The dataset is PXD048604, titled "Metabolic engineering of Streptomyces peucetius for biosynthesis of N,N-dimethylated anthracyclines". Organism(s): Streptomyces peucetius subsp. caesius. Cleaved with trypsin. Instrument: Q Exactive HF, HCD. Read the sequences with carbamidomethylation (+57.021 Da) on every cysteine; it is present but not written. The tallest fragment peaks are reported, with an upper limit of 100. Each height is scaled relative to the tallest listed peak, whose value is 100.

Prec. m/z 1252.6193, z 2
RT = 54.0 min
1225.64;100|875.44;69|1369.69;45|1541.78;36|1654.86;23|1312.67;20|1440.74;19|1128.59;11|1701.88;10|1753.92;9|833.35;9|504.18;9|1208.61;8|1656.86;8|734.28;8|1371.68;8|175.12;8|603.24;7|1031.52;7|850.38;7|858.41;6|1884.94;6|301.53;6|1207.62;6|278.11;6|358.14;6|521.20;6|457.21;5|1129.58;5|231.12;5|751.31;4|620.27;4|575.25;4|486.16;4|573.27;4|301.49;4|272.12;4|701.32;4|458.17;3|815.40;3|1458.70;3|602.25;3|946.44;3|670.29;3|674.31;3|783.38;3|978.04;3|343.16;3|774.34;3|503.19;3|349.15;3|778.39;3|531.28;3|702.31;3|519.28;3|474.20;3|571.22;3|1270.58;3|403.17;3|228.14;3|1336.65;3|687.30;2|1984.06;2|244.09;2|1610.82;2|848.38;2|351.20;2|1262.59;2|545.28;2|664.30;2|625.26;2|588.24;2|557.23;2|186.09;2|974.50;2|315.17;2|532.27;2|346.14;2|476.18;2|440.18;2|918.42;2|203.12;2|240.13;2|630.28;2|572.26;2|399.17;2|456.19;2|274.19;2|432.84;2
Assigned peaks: {"y1": 175.12, "int NA": 186.09, "int VM-CO": 203.12, "int VM": 231.12, "int AGD": 244.09, "int GDV": 272.12, "y2": 274.19, "b2": 278.11, "int AGDV": 343.16, "int DVM": 346.14, "b3": 349.15, "int PPGV": 351.20, "int NAGD": 358.14, "int GDVM": 403.17, "b5-H2O": 503.19, "b5-NH3": 504.18, "y4": 519.28, "b5": 521.20, "b6-H2O": 602.25, "b6-NH3": 603.24, "b6": 620.27, "b7-NH3": 734.28, "b7": 751.31, "y7": 778.39, "b8-NH3": 833.35, "b8": 850.38, "y8-NH3": 858.41, "y8": 875.44, "b9-NH3": 946.44, "y9": 974.50, "y10": 1031.52, "y11": 1128.59, "y12-H2O": 1207.62, "y12-NH3": 1208.61, "y12": 1225.64, "b13-NH3": 1262.59, "y13": 1312.67, "y14": 1369.69, "y15": 1440.74, "y16": 1541.78, "y17": 1654.86, "y18": 1753.92, "b20": 1884.94, "y20": 1984.06}
Rank 1: YNAGDVMVITAGSPPGVPGTTNMVR, near certain, 99%
Formula: C107H174N30O35S2 | Calculated mass: 2503.2199 Da | Error: +1.6 ppm | Backbone bonds with an ion: 20 of 24 | Precursor neutral mass: 2503.224 Da | Order not shown by the fragments: Y1-N2, G4-D5, G19-T20, N22-M23